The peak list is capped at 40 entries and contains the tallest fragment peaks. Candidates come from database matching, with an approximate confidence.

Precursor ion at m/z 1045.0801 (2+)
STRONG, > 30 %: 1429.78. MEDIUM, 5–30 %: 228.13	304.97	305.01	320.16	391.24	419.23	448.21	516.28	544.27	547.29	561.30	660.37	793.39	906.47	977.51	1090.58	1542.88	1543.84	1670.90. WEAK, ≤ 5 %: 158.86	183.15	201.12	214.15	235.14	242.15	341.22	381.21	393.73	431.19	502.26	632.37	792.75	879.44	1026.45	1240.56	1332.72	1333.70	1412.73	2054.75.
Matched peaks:
- y7, 793.39
- y8 +I, 906.47
- y9 +A, 977.51
- y10 +L, 1090.58
- y12 +LQ(deam), 1332.72
- y13 +P, 1429.78
- y14 +L, 1542.88
- y15 +Q, 1670.90
- b3 +VGY, 320.16
- b4 +V, 419.23
- b5 +Q, 547.29
- b6 +L, 660.37
- y13-NH3, 1412.73
- int. QL-CO, 214.15
- int. VQ, 228.13
- int. QL, 242.15
- int. VQL, 341.22
ID: VGYVQLPLQ(deam)LAINTAQFGR (confidence 98%)
Modifications: deamidation on Q9
Chemical formula: C96H153N25O27
Calculated monoisotopic mass: 2088.1368 Da
Error: +4.2 ppm
Precursor neutral mass: 2088.146 Da

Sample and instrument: Digestion was done with trypsin. Mass spectrometer Q Exactive HF-X, fragmentation HCD.